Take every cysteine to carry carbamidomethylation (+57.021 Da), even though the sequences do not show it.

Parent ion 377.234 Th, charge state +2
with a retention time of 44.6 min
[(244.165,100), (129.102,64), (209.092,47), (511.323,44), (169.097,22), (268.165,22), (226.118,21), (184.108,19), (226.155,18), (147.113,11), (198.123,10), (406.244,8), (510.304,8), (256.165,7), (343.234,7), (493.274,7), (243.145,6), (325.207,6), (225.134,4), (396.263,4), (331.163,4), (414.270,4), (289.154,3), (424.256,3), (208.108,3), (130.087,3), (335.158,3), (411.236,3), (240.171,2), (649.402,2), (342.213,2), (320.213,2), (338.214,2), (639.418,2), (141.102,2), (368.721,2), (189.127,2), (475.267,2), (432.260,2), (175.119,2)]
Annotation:
* 147.113 = y1 +K
* 244.165 = y2 +P
* 343.234 = y3 +V
* 414.270 = y4 +A
* 511.323 = y5 +P
* 256.165 = y5^2
* 639.418 = y6 +K
* 320.213 = y6^2
* 243.145 = b2 +NK
* 411.236 = b4 +PA
* 510.304 = b5 +V
* 129.102 = y1-H2O
* 130.087 = y1-NH3
* 226.155 = y2-H2O
* 396.263 = y4-H2O
* 225.134 = b2-H2O
* 226.118 = b2-NH3
* 493.274 = b5-NH3
* 368.721 = prec-NH3^2
* 141.102 = internal PA-CO
* 169.097 = internal PA
* 268.165 = internal PAV
Best match: NKPAVPK (prob. 0.99)
Mods: none
Elemental formula: C34H60N10O9
Theoretical neutral mass: 752.4545 Da
Intensity explained: 75%
Cleavages seen: 6 of 6
Order taken from the database: none

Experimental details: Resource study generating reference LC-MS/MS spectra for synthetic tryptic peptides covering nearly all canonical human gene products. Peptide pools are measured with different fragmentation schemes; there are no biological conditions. Method used for fragmentation: HCD. The sample consists of synthetic peptides.